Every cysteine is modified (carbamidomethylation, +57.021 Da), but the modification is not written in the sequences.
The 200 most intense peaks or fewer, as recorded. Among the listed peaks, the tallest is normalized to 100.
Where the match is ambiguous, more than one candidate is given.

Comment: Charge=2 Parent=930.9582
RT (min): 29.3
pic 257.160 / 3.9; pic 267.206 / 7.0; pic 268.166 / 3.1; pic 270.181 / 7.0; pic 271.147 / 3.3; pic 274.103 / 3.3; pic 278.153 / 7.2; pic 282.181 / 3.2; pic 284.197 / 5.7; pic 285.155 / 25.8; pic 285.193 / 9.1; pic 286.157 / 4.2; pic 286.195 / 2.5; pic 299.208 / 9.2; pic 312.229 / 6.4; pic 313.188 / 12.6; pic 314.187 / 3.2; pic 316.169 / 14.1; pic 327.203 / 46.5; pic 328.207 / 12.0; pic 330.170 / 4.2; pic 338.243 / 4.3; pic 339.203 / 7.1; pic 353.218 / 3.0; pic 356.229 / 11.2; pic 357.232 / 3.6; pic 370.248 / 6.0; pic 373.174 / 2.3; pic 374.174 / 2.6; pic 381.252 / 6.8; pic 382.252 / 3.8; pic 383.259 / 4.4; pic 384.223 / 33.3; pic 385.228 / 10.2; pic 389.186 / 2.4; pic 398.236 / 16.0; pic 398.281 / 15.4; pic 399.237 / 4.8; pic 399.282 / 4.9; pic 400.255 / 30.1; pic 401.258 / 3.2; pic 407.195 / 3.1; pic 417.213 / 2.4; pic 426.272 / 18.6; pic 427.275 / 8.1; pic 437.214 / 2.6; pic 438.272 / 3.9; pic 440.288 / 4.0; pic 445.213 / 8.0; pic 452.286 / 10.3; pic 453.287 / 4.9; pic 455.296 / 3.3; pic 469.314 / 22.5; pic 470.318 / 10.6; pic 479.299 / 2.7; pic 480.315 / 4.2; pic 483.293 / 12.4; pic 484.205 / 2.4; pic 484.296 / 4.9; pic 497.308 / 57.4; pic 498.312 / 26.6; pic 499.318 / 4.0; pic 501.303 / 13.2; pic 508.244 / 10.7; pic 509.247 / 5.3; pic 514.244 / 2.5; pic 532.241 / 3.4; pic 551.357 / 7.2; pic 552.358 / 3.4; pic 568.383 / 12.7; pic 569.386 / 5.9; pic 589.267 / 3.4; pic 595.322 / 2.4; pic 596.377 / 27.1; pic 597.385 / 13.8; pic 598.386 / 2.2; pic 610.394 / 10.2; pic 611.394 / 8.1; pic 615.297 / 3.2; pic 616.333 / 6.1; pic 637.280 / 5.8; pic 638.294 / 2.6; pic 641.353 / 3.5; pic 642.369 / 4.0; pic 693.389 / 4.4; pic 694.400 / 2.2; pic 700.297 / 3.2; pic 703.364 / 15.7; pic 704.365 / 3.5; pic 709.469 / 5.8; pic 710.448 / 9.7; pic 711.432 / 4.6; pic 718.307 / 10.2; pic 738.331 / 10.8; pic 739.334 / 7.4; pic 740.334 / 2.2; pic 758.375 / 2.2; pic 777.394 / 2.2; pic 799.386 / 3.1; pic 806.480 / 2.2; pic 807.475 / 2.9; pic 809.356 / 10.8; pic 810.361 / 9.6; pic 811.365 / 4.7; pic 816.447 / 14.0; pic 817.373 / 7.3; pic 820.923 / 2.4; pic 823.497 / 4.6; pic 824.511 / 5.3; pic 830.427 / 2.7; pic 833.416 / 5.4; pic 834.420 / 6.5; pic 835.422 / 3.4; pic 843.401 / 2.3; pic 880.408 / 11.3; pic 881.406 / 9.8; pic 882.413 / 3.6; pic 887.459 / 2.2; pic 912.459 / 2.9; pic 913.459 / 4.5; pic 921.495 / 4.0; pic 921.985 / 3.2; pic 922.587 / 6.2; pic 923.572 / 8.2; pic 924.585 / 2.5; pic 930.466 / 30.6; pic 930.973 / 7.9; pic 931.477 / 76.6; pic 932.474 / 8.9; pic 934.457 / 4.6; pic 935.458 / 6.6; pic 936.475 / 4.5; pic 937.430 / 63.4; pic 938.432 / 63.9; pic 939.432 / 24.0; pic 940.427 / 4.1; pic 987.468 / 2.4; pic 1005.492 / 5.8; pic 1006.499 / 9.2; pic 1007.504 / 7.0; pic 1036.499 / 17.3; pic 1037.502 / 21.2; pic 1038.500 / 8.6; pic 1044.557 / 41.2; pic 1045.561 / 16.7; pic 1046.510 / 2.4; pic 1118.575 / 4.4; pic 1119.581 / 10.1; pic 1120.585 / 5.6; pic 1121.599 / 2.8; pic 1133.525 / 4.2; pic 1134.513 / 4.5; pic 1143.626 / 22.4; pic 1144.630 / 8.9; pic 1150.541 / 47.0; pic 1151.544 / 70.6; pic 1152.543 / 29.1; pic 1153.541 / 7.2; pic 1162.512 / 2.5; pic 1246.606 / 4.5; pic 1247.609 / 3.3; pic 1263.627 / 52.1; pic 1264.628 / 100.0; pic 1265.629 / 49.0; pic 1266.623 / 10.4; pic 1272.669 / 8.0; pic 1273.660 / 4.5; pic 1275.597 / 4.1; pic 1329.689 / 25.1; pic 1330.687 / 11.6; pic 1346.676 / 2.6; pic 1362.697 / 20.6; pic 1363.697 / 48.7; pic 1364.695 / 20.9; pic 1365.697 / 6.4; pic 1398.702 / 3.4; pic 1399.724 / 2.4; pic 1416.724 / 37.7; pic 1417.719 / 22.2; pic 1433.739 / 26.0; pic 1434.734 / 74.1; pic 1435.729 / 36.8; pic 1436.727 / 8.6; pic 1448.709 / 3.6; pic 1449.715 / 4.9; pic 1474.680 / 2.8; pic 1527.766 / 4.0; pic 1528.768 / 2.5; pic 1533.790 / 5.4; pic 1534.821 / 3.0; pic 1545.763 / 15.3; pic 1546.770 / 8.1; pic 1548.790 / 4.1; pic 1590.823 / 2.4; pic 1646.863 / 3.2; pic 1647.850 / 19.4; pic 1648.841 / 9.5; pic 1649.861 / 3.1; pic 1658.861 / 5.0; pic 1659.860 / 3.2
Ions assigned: 400.255 y4, 501.303 y5, 616.333 y6, 703.364 y7, 816.447 y8, 1044.557 y10, 1143.626 y11, 1272.669 y12, 1329.689 y13, 1416.724 y14, 1545.763 y15, 1658.861 y16, 316.169 b3, 445.213 b4, 532.241 b5, 589.267 b6, 718.307 b7, 817.373 b8, 285.193 y3-H2O, 483.293 y5-H2O, 913.459 y9-H2O, 1398.702 y14-H2O, 1527.766 y15-H2O, 820.923 y16-H2O 2+, 700.297 b7-H2O, 930.973 p 2+, 286.195 y3-H2O 13C, 401.258 y4 13C, 484.296 y5-H2O 13C, 704.365 y7 13C, 1045.561 y10 13C, 1144.630 y11 13C, 1330.687 y13 13C, 1417.719 y14 13C, 1528.768 y15-H2O 13C, 1546.770 y15 13C, 1659.860 y16 13C
Sequence: AMLESGEVLDLSDTPGVK, probability 0.90
Mods: none | Formula: C79H133N19O30S | Calculated monoisotopic mass: 1859.9186 Da | Precursor mass error: -9.0 ppm | Explained intensity: 18% | Cleavages seen: 12 of 17 | Source protein: thymidine phosphorylase (pdp, Q1D0H5) | Location: 61-78 | Protein's organism: Myxococcus xanthus | Precursor neutral mass: 1859.902 Da
Another precursor seems to contribute: LVGGVAVINVGAATETEMK, charge 2, m/z 930.00; its peaks: 270.181 b3, 278.153 y2, 327.203 b4, 407.195 y3, 426.272 b5, 497.308 b6, 508.244 y4, 596.377 b7, 738.331 y6, 880.408 y8, 937.430 y9, 1036.499 y10, 1150.541 y11, 1263.627 y12, 1362.697 y13, 1433.739 y14

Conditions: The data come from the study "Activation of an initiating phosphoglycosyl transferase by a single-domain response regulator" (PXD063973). Taxon: Myxococcus xanthus DK 1622. Experimental condition: strain: DK1622 background; material: cells. The peptides come from proteins digested with trypsin. The fragmentation method was HCD, and the measurements were made on Orbitrap Exploris 480.